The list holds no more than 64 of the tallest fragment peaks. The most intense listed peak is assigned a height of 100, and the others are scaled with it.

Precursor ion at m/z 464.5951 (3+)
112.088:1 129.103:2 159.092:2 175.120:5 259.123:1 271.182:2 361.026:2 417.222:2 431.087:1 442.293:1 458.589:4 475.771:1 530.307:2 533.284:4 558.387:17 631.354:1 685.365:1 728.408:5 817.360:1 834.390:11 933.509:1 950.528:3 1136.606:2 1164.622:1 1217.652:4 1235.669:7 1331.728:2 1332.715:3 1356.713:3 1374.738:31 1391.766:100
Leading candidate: RVYNWDVKRR [0.99]
Molecular formula: C62H98N22O15; Theoretical neutral mass: 1390.7582 Da; Mass error: +3.8 ppm; Matched intensity: 72%; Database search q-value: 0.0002; From protein: Prefoldin subunit 3 (VBP1, P61758); Residues: 178-187; Species: Homo sapiens; Observed mass: 1390.763 Da; Order taken from the database: Y3-N4, W5-D6, V7-R9
Matched peaks:
175.120,y1
558.387,y4
1136.606,y8
1235.669,y9
533.284,b4
834.390,b6
1217.652,b9
442.293,y3-NH3
271.182,y4-NH3²⁺
817.360,b6-NH3
458.589,parent-H2O³⁺
1391.766,parent
112.088,Imm-R-NH3
159.092,Imm-W

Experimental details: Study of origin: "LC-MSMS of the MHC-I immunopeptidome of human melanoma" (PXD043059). The biological source of the sample is Homo sapiens. Protease treatment was omitted before the peptides were measured. For these measurements the instrument was orbitrap.